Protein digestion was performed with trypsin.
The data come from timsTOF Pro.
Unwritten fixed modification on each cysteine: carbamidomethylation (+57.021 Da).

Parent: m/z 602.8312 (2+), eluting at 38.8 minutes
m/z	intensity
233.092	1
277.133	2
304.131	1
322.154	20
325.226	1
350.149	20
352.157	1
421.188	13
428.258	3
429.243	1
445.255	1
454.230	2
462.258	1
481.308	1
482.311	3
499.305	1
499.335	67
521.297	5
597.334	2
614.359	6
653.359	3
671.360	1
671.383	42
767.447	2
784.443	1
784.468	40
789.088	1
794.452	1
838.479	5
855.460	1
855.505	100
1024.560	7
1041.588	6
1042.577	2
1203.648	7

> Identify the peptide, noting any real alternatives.
YWALGDPVKR
Estimated confidence: 99%

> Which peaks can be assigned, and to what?
499.335: y4, 614.359: y5, 671.383: y6, 784.468: y7, 855.505: y8, 428.258: y8 2+, 1041.588: y9, 521.297: y9 2+, 350.149: b2, 421.188: b3, 482.311: y4-NH3, 597.334: y5-NH3, 767.447: y7-NH3, 838.479: y8-NH3, 1024.560: y9-NH3, 322.154: a2, 325.226: internal PVK